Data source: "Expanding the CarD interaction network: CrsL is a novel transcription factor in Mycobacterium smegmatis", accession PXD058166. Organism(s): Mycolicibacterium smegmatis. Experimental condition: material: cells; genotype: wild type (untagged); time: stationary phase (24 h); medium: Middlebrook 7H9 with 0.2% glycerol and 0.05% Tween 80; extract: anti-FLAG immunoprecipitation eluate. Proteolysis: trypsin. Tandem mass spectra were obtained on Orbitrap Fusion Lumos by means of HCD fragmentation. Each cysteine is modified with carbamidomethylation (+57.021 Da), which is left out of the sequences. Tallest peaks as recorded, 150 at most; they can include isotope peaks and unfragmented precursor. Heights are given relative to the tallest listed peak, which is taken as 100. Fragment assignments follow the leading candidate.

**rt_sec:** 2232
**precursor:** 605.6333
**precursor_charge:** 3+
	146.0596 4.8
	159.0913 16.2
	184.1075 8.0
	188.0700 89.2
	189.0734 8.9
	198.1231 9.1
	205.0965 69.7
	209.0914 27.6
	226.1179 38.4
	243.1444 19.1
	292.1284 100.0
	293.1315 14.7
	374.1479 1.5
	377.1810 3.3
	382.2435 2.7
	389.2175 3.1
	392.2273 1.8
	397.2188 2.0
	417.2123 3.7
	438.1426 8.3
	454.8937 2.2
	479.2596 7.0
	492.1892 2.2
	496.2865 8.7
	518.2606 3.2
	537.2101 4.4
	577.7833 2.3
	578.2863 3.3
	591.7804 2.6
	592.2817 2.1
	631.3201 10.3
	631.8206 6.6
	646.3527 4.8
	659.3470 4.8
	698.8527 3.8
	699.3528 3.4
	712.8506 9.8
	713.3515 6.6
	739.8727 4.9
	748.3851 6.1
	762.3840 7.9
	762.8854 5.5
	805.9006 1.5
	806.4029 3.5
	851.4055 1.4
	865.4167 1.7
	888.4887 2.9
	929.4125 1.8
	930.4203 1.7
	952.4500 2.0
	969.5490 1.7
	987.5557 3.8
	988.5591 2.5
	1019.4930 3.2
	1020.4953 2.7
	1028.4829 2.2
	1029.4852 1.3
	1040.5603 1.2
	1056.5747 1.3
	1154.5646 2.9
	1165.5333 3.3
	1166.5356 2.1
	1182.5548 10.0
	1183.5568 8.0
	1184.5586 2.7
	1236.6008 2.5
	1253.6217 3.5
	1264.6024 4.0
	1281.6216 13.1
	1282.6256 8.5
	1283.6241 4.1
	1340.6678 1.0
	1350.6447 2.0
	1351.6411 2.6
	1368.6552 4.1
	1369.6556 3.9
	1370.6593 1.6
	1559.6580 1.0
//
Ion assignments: immonium W at 159.0913, y1 at 205.0965, b2-NH3 at 226.1179, b2 at 243.1444, y2 at 292.1284, y2 isotope at 293.1315, internal VCN at 374.1479, internal NYV at 377.1810, internal KPGV at 382.2435, b4 at 397.2188, internal PGVY at 417.2123, internal CNY at 438.1426, b5-NH3 at 479.2596, b5 at 496.2865, internal PGVYT at 518.2606, internal VCNY at 537.2101, b11 2+ at 631.3201, b11 2+ isotope at 631.8206, internal PGVYTK at 646.3527, b6 at 659.3470, b12 2+ at 712.8506, b12 2+ isotope at 713.3515, b13 2+ at 762.3840, b13 2+ isotope at 762.8854, b14 2+ at 805.9006, b8 at 888.4887, b9-H2O at 969.5490, b9 at 987.5557, b9 isotope at 988.5591
Interpretation: NKPGVYTKVCNYVSW, 0.99
Modified residues: only the fixed ones | Formula: C83H123N21O23S | Theoretical neutral mass: 1813.8821 Da | Precursor error: -2.2 ppm | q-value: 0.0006 | Protein's organism: Bos taurus | Observed mass: 1813.878 Da | Peptide ends: one end was not made by the enzyme | Order not shown by the fragments: N1-K2, P3-G4, T7-K8, C10-N11